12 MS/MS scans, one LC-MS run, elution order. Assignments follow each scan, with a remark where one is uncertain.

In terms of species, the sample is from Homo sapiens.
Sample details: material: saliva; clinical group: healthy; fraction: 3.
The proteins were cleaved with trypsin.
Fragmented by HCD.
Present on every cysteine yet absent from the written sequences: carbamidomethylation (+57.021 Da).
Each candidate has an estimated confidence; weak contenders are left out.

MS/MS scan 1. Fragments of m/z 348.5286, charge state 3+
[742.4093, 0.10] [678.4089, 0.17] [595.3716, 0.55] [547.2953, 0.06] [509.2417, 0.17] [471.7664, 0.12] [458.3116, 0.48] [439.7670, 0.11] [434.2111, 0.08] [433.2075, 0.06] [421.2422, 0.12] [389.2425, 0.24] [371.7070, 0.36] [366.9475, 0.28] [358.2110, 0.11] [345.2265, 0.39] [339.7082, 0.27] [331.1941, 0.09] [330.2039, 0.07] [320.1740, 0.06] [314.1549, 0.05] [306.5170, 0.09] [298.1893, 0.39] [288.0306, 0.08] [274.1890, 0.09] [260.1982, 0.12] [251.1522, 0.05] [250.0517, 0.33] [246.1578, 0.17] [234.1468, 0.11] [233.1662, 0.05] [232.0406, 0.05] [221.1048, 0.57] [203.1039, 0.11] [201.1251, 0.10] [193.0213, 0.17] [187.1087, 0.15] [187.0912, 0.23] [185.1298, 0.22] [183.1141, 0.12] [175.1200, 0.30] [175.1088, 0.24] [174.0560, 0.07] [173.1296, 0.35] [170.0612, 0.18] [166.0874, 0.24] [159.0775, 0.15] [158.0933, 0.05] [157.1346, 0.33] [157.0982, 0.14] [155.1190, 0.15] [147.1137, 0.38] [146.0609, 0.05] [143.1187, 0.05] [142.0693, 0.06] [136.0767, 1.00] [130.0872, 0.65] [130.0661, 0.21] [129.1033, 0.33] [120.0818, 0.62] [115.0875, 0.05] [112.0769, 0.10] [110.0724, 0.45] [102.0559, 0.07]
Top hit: TTVM[Oxidation]HLVAR
Conf.: high
Explained peaks: 595.3716 [y5]; 458.3116 [y4]; 110.0724 [imm H]; 298.1893 [y5^2+]; 345.2265 [y3]; 371.7070 [y6^2+]; 175.1200 [y1]; 339.7082 [y6-CH4SO^2+]; 175.1088 [a2]; 389.2425 [y7-CH4SO^2+]; 246.1578 [y2]; 678.4089 [y6-CH4SO]; 471.7664 [y8^2+]; 421.2422 [y7^2+]; 439.7670 [y8-CH4SO^2+]; 203.1039 [b2]; 742.4093 [y6]; 158.0933 [y1-NH3]

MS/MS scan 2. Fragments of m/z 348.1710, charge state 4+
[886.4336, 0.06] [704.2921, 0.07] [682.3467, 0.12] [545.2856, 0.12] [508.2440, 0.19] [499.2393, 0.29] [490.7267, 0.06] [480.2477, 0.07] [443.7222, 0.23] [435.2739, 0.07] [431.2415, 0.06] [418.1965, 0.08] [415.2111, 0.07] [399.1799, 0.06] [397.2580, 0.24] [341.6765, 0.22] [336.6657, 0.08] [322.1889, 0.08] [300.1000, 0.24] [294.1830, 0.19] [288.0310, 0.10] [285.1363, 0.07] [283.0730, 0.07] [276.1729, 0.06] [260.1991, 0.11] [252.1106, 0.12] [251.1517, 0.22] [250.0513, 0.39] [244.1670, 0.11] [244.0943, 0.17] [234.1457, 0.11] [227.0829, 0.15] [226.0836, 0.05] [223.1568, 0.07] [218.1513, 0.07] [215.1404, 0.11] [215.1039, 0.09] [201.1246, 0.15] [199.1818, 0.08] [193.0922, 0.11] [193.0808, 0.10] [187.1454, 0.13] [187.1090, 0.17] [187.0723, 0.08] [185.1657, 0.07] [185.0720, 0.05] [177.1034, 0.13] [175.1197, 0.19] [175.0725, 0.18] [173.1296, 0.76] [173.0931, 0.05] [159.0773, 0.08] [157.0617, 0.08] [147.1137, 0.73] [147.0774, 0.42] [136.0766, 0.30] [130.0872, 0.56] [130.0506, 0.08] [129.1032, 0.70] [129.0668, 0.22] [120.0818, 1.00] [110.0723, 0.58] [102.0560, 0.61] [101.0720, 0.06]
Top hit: SSSLEGFHNHFK
Conf.: high
Explained peaks: 120.0818 [imm F]; 173.1296 [int. SL-CO]; 147.1137 [y1]; 129.1032 [y1-H2O]; 102.0560 [imm E]; 110.0723 [imm H]; 130.0872 [y1-NH3]; 147.0774 [a2]; 499.2393 [y8-H2O^2+]; 443.7222 [y7^2+]; 341.6765 [y5^2+]; 508.2440 [y8^2+]; 294.1830 [y2]; 175.0725 [b2]; 244.0943 [b3-H2O]; 201.1246 [int. SL]; 252.1106 [int. HN]; 545.2856 [y4]; 682.3467 [y5]; 159.0773 [int. EG-CO]; 157.0617 [b2-H2O]; 187.0723 [int. EG]; 285.1363 [int. FH]; 415.2111 [y6^2+]; 399.1799 [int. FHN]; 886.4336 [y7]; 431.2415 [y3]; 276.1729 [y2-H2O]

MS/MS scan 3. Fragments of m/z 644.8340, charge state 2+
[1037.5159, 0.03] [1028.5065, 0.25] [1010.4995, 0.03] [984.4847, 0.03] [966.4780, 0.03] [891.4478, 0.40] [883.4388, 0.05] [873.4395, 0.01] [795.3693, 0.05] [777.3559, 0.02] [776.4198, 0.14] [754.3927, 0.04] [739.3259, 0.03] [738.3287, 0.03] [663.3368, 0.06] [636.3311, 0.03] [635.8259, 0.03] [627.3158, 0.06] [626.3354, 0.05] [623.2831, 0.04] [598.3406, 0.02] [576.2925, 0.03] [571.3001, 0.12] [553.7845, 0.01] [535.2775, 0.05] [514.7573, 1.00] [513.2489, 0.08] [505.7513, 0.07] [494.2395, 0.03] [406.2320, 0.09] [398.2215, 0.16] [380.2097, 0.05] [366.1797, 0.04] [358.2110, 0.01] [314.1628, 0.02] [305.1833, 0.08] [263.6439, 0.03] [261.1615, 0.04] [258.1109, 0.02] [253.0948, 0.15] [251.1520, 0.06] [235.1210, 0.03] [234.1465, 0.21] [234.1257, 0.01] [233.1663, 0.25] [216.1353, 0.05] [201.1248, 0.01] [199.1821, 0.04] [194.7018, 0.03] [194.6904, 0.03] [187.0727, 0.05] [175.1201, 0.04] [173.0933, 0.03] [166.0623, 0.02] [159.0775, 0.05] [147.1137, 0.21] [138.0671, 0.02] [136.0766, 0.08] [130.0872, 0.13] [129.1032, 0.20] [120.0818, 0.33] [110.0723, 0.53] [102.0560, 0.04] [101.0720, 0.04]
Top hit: FLHDLQETASK
Conf.: high
Explained peaks: 514.7573 [y9^2+]; 110.0723 [imm H]; 891.4478 [y8]; 120.0818 [imm F]; 1028.5065 [y9]; 233.1663 [a2]; 234.1465 [y2]; 147.1137 [y1]; 129.1032 [y1-H2O]; 398.2215 [b3]; 253.0948 [int. HD]; 776.4198 [y7]; 130.0872 [y1-NH3]; 571.3001 [y10^2+]; 406.2320 [y4]; 305.1833 [y3]; 513.2489 [b4]; 505.7513 [y9-H2O^2+]; 663.3368 [y6]; 251.1520 [int. LH]; 380.2097 [b3-H2O]; 535.2775 [y5]; 159.0775 [int. AS]; 626.3354 [b5]; 216.1353 [y2-H2O]; 883.4388 [b7]; 261.1615 [b2]; 102.0560 [imm E]; 366.1797 [int. LHD]; 754.3927 [b6]; 101.0720 [imm Q]; 984.4847 [b8]; 636.3311 [p-H2O^2+ 13C]; 173.0933 [int. TA]; 1037.5159 [b9-H2O]; 1010.4995 [y9-H2O]; 966.4780 [b8-H2O]; 635.8259 [p-H2O^2+]; 494.2395 [int. HDLQ]; 258.1109 [int. QE]; 598.3406 [a5]; 873.4395 [y8-H2O]

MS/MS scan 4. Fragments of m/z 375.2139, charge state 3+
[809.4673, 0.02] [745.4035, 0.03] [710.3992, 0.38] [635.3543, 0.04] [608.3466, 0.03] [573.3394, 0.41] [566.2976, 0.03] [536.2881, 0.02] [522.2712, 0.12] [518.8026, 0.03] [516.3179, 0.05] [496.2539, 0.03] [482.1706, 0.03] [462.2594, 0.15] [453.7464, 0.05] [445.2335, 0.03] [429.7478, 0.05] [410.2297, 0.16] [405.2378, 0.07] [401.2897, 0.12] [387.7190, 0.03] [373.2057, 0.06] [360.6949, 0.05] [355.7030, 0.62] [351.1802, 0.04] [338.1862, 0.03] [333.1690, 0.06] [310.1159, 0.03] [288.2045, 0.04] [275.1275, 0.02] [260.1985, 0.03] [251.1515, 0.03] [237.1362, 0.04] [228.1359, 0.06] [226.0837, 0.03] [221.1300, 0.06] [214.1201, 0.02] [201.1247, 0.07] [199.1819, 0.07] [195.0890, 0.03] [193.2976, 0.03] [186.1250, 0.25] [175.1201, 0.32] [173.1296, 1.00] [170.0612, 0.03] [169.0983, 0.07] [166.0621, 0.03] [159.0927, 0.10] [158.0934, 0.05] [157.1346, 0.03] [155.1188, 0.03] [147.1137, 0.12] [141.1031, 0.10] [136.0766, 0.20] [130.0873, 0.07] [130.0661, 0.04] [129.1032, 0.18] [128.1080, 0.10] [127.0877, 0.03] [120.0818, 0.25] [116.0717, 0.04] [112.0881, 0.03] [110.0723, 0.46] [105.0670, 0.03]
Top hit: SINVHGDLLR
Conf.: high
Explained peaks: 173.1296 [a2]; 355.7030 [y6^2+]; 110.0723 [imm H]; 573.3394 [y5]; 710.3992 [y6]; 175.1201 [y1]; 186.1250 [int. NV-CO]; 462.2594 [y8^2+]; 401.2897 [y3]; 405.2378 [y7^2+]; 201.1247 [b2]; 228.1359 [int. IN]; 158.0934 [y1-NH3]; 453.7464 [y8-NH3^2+]; 516.3179 [y4]; 288.2045 [y2]; 351.1802 [int. NVH]; 237.1362 [int. VH]; 195.0890 [int. HG]; 310.1159 [int. HGD]; 112.0881 [imm R-NH3]; 518.8026 [y9^2+]; 214.1201 [int. NV]; 809.4673 [y7]

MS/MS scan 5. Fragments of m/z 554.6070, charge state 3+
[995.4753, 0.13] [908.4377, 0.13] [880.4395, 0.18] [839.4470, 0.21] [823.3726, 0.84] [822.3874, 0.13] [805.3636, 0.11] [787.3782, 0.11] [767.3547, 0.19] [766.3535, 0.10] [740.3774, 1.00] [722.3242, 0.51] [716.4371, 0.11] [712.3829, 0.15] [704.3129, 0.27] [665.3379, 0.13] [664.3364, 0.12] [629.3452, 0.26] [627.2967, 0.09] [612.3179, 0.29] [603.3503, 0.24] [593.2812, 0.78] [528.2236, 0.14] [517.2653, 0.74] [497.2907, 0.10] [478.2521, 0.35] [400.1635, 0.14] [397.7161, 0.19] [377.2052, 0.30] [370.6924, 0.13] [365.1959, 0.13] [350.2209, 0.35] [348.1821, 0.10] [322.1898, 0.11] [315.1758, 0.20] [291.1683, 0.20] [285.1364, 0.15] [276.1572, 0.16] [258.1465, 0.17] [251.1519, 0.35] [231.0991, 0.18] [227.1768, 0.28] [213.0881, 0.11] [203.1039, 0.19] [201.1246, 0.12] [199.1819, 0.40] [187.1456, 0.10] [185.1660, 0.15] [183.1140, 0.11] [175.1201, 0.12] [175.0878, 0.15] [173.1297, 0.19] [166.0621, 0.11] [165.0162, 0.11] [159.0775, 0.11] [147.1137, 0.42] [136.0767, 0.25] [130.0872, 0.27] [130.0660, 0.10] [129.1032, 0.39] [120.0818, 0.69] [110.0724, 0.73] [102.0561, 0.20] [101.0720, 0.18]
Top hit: VLHFDQVTEN[Deamidated]TTEK
Conf.: high
Explained peaks: 740.3774 [b6]; 823.3726 [y7]; 593.2812 [y5]; 110.0724 [imm H]; 120.0818 [imm F]; 722.3242 [y6]; 147.1137 [y1]; 129.1032 [y1-H2O]; 251.1519 [int. LH]; 350.2209 [b3]; 478.2521 [y4]; 377.2052 [y3]; 612.3179 [b5]; 130.0872 [y1-NH3]; 704.3129 [y6-H2O]; 839.4470 [b7]; 102.0561 [imm E]; 173.1297 [int. VT-CO]; 203.1039 [int. TT]; 101.0720 [imm Q]; 231.0991 [int. TE]; 258.1465 [y2-H2O]; 276.1572 [y2]; 712.3829 [a6]; 185.1660 [a2]; 285.1364 [int. HF]; 400.1635 [int. HFD]; 528.2236 [int. HFDQ]; 370.6924 [b6^2+]; 201.1246 [int. VT]; 183.1140 [int. VT-H2O]; 213.0881 [int. TE-H2O]; 805.3636 [y7-H2O]; 497.2907 [b4]

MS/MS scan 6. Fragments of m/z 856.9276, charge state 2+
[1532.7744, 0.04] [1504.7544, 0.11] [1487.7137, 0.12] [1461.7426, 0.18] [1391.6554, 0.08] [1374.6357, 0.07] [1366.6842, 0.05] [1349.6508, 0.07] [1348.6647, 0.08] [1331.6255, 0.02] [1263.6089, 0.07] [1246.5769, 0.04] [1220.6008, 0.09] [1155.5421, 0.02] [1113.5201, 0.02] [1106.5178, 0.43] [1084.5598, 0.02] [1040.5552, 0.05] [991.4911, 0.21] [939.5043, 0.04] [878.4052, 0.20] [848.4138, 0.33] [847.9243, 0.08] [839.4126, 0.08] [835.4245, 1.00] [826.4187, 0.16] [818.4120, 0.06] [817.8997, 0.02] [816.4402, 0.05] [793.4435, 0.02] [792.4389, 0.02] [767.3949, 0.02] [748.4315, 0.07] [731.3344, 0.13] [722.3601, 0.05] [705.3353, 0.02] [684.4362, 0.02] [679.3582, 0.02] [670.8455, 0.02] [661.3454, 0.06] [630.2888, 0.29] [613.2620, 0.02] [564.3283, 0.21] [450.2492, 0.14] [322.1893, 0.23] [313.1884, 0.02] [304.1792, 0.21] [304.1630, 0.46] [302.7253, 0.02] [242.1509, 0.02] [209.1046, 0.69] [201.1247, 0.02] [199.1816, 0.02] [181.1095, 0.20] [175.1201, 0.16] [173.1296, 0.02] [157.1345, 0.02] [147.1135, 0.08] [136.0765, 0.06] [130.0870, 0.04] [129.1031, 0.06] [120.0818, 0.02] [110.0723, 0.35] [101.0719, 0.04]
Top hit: HALQR[Deamidated]DIFTPNDER
Conf.: high
Explained peaks: 209.1046 [b2]; 304.1630 [y2]; 1106.5178 [y9]; 110.0723 [imm H]; 848.4138 [p-NH3^2+]; 630.2888 [y5]; 322.1893 [b3]; 991.4911 [y8]; 304.1792 [b3-H2O]; 878.4052 [y7]; 181.1095 [a2]; 175.1201 [y1]; 450.2492 [b4]; 731.3344 [y6]; 1487.7137 [y12-NH3]; 1504.7544 [y12]; 1391.6554 [y11]; 847.9243 [p-H2O^2+]; 1374.6357 [y11-NH3]; 1263.6089 [y10]; 722.3601 [b6]; 101.0719 [imm Q]; 1246.5769 [y10-NH3]; 120.0818 [imm F]; 242.1509 [int. LQ]; 313.1884 [int. ALQ]; 613.2620 [y5-NH3]

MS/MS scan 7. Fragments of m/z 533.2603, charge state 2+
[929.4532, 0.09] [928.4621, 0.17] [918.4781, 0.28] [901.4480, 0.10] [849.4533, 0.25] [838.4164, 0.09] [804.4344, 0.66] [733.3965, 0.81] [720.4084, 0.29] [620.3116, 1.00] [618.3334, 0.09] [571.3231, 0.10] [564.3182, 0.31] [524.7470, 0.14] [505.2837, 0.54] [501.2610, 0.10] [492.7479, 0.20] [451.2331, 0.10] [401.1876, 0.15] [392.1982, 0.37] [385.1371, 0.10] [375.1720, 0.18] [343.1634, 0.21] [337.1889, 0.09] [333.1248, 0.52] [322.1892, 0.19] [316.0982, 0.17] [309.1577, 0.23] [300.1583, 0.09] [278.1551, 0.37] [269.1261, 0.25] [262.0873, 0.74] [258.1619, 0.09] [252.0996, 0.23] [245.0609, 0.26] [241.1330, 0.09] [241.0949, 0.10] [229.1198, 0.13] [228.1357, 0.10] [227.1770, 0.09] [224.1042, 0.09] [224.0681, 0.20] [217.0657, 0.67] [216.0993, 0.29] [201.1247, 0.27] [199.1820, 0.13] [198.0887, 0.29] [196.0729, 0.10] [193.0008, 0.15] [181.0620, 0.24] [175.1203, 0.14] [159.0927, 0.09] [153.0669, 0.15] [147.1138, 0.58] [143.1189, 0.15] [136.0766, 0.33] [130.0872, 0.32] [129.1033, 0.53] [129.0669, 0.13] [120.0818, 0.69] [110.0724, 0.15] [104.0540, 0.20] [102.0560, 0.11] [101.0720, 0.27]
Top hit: M[Oxidation]NALDLNMK
Conf.: high
Explained peaks: 620.3116 [y5]; 733.3965 [y6]; 262.0873 [b2]; 804.4344 [y7]; 147.1138 [y1]; 505.2837 [y4]; 129.1033 [y1-H2O]; 333.1248 [b3]; 392.1982 [y3]; 278.1551 [y2]; 130.0872 [y1-NH3]; 198.0887 [b2-CH4SO]; 918.4781 [y8]; 201.1247 [int. LD-CO]; 245.0609 [b2-NH3]; 269.1261 [b3-CH4SO]; 343.1634 [int. DLN]; 104.0540 [imm M]; 375.1720 [y3-NH3]; 316.0982 [b3-NH3]; 524.7470 [p-NH3^2+]; 229.1198 [int. LD]; 228.1357 [int. LN]; 451.2331 [y8-NH3^2+]; 901.4480 [y8-NH3]; 501.2610 [p-CH4SO^2+]; 300.1583 [int. ALD]

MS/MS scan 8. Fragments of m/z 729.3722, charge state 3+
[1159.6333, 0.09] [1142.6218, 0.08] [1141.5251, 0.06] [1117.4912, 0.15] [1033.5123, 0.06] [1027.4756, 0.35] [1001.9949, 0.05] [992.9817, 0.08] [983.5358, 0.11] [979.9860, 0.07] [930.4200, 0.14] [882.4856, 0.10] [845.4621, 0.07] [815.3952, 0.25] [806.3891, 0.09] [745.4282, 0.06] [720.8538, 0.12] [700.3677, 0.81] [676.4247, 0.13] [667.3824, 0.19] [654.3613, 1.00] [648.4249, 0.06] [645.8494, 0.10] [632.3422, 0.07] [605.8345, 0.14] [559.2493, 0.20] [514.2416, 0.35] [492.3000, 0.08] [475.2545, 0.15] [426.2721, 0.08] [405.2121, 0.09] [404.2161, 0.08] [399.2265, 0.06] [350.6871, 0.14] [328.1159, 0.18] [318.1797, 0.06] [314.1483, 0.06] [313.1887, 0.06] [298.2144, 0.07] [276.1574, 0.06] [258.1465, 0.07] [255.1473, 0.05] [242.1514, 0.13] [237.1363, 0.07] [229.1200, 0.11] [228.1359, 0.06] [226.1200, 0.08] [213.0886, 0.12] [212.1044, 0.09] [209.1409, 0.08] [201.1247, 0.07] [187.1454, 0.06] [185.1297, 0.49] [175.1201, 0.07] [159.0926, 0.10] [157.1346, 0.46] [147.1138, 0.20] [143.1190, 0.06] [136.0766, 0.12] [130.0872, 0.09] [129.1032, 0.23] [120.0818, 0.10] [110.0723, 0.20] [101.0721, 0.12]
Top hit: LALQLHPDRN[Deamidated]PDDPQAQEK
Conf.: medium
Alternatives: LALQLHPDR[Deamidated]NPDDPQAQEK (very low)
Localization is not certain.
Explained peaks, taking the likeliest candidate: 700.3677 [y6]; 185.1297 [b2]; 157.1346 [a2]; 514.2416 [y9^2+]; 1027.4756 [y9]; 815.3952 [y7]; 129.1032 [y1-H2O]; 110.0723 [imm H]; 147.1138 [y1]; 328.1159 [int. N[Deamidated]PD]; 475.2545 [y4]; 350.6871 [y6^2+]; 930.4200 [y8]; 676.4247 [b6]; 242.1514 [int. LQ]; 213.0886 [int. PD]; 101.0721 [imm Q]; 130.0872 [y1-NH3]; 1159.6333 [b10]; 992.9817 [y17-NH3^2+]; 492.3000 [int. LQLH]; 226.1200 [int. PQ]; 404.2161 [y3]; 426.2721 [b4]; 298.2144 [b3]; 258.1465 [y2-H2O]; 276.1574 [y2]; 648.4249 [a6]; 313.1887 [int. ALQ]

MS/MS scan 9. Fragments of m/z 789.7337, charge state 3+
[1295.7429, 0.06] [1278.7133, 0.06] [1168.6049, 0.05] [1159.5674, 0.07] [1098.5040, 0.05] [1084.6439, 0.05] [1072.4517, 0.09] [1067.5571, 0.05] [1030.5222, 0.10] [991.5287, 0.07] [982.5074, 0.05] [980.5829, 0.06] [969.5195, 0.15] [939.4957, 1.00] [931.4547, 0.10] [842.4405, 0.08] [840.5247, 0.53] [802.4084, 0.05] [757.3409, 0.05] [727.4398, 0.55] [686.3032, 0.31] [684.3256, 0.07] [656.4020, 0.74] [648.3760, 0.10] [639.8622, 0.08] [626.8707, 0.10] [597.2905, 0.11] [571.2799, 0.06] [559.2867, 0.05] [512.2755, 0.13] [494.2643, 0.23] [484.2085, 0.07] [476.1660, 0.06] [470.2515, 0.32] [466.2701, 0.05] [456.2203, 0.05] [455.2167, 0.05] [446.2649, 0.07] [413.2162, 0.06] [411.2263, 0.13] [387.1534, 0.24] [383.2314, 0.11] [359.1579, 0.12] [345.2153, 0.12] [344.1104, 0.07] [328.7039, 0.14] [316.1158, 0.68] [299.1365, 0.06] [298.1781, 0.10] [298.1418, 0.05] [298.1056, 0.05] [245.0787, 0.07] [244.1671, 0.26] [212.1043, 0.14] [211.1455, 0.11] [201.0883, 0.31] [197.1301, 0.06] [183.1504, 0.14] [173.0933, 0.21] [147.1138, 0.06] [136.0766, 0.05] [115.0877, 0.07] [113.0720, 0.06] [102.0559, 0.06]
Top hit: AEDAPLSSGEDPNSR[Deamidated]LAPLTTPK
Conf.: high
Explained peaks: 656.4020 [y6]; 316.1158 [b3]; 727.4398 [y7]; 840.5247 [y8]; 201.0883 [b2]; 244.1671 [y2]; 387.1534 [b4]; 173.0933 [a2]; 183.1504 [int. PL-CO]; 212.1043 [int. PN]; 328.7039 [y6^2+]; 359.1579 [a4]; 345.2153 [y3]; 211.1455 [int. PL]; 383.2314 [int. APLT]; 597.2905 [b6]; 648.3760 [y12^2+]; 298.1781 [int. PLS]; 1072.4517 [b11]; 842.4405 [y16^2+]; 639.8622 [y12-NH3^2+]; 484.2085 [b5]; 684.3256 [b7]; 245.0787 [int. ED]; 446.2649 [y4]; 1295.7429 [y12]; 980.5829 [y9-NH3]; 1278.7133 [y12-NH3]; 299.1365 [int. PNS]; 571.2799 [int. PLSSGE]; 102.0559 [imm E]; 147.1138 [y1]; 456.2203 [int. PNSR[Deamidated]]; 298.1056 [b3-H2O]; 982.5074 [y19-NH3^2+]; 1084.6439 [y10]

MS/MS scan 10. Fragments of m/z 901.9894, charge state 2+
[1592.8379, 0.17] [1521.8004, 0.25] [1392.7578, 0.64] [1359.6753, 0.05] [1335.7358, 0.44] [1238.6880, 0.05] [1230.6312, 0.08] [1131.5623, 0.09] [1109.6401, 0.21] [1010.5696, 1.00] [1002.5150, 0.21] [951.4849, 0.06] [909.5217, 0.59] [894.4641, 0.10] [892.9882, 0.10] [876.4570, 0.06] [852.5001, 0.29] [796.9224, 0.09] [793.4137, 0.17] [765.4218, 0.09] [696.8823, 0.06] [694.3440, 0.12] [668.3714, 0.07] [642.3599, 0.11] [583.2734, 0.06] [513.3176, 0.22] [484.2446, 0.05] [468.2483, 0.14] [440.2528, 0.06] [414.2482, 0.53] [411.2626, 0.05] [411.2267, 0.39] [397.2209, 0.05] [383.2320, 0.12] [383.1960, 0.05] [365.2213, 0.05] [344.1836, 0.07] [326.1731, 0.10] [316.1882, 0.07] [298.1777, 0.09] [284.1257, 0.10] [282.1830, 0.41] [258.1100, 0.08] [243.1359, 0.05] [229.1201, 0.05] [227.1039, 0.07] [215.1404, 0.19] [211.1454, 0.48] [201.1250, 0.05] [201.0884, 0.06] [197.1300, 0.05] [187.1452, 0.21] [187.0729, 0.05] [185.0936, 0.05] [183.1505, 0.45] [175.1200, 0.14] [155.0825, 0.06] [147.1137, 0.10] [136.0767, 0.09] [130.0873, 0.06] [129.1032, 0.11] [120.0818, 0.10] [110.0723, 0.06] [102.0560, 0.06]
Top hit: PLAEGPQ[Deamidated]VTGPIEVPAAR
Conf.: high
Explained peaks: 1010.5696 [y10]; 1392.7578 [y14]; 909.5217 [y9]; 414.2482 [y4]; 211.1454 [b2]; 183.1505 [a2]; 1335.7358 [y13]; 282.1830 [b3]; 411.2267 [b4]; 852.5001 [y8]; 1521.8004 [y15]; 513.3176 [y5]; 1109.6401 [y11]; 215.1404 [int. IE-CO]; 793.4137 [b8]; 1592.8379 [y16]; 468.2483 [b5]; 175.1200 [y1]; 383.2320 [a4]; 694.3440 [b7]; 642.3599 [y6]; 326.1731 [int. PQ[Deamidated]V]; 892.9882 [p-H2O^2+]; 894.4641 [b9]; 284.1257 [int. EGP]; 765.4218 [a8]; 796.9224 [y16^2+]; 258.1100 [int. AEG]; 227.1039 [int. PQ[Deamidated]]; 668.3714 [y13^2+]; 440.2528 [a5]; 876.4570 [b9-H2O]; 155.0825 [int. GP]; 696.8823 [y14^2+]; 102.0560 [imm E]; 201.0884 [int. AE]; 951.4849 [b10]; 1238.6880 [y12]; 201.1250 [int. VT]; 229.1201 [int. Q[Deamidated]V]; 383.1960 [int. GPQ[Deamidated]V]; 187.0729 [int. EG]; 397.2209 [y4-NH3]; 197.1300 [int. VP]; 243.1359 [int. IE]; 484.2446 [int. PQ[Deamidated]VTG]

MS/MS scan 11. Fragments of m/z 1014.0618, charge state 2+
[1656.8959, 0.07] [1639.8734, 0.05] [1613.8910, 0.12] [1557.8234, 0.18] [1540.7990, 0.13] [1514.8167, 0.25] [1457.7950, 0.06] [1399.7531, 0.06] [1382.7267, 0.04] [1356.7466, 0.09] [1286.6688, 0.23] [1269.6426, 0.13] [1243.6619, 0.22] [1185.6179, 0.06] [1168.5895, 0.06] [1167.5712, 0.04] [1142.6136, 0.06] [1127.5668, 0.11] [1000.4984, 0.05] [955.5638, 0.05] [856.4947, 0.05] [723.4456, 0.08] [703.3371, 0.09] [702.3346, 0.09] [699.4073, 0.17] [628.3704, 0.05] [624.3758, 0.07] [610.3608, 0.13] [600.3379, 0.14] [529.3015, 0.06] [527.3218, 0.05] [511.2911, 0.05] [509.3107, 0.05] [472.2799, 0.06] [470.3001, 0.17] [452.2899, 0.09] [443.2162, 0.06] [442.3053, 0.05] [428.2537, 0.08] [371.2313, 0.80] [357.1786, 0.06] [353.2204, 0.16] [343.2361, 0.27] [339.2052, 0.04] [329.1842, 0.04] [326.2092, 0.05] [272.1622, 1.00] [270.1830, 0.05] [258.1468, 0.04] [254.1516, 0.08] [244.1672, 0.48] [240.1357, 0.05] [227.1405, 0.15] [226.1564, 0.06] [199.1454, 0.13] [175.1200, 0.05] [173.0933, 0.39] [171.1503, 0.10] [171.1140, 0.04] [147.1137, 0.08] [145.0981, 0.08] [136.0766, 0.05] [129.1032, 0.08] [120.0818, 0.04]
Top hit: TAVVVGTITDDVR[Deamidated]VQEVPK
Conf.: fairly high
Explained peaks: 272.1622 [b3]; 371.2313 [b4]; 244.1672 [y2]; 173.0933 [b2]; 343.2361 [y3]; 1286.6688 [y11]; 1557.8234 [y14]; 699.4073 [y6]; 470.3001 [b5]; 353.2204 [b4-H2O]; 227.1405 [y2-NH3]; 600.3379 [y5]; 610.3608 [b7-H2O]; 1269.6426 [y11-NH3]; 199.1454 [int. VV]; 1540.7990 [y14-NH3]; 171.1503 [int. VV-CO]; 452.2899 [b5-H2O]; 147.1137 [y1]; 129.1032 [y1-H2O]; 723.4456 [b8-H2O]; 145.0981 [a2]; 254.1516 [b3-H2O]; 1656.8959 [y15]; 226.1564 [y2-H2O]; 1399.7531 [y12]; 1185.6179 [y10]; 472.2799 [y4]; 1168.5895 [y10-NH3]; 357.1786 [int. VQE]; 628.3704 [b7]; 955.5638 [y8]; 856.4947 [y7]; 1639.8734 [y15-NH3]; 240.1357 [int. VGT-H2O]; 326.2092 [y3-NH3]; 442.3053 [a5]; 527.3218 [b6]; 270.1830 [int. AVV]; 509.3107 [b6-H2O]; 258.1468 [int. VGT]; 1382.7267 [y12-NH3]; 171.1140 [int. AV]

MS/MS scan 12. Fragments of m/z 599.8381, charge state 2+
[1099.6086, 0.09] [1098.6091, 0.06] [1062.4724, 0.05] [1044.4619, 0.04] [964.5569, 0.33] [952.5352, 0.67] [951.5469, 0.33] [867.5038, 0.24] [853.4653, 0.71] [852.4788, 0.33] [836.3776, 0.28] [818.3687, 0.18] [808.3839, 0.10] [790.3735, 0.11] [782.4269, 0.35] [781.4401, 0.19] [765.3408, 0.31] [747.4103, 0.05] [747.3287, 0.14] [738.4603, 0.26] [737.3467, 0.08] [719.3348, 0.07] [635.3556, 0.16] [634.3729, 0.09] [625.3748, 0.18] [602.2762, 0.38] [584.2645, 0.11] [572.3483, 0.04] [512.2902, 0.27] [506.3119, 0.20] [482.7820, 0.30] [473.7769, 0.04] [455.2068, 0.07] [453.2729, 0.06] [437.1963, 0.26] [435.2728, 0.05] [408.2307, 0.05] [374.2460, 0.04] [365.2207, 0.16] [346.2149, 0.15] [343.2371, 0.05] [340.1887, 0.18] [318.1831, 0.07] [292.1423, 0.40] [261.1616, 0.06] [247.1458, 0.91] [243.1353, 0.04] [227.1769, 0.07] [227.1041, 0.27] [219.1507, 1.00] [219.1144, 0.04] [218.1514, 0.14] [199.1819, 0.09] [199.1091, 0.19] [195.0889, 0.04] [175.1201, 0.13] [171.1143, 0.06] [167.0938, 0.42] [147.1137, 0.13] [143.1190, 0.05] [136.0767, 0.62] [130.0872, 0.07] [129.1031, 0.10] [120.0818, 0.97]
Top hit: VFVAFQ[Deamidated]AFLR
Conf.: high
Explained peaks: 219.1507 [a2]; 120.0818 [imm F]; 247.1458 [b2]; 853.4653 [y7]; 952.5352 [y8]; 782.4269 [y6]; 506.3119 [y4]; 635.3556 [y5]; 346.2149 [b3]; 175.1201 [y1]; 1099.6086 [y9]; 318.1831 [y5^2+]; 435.2728 [y3]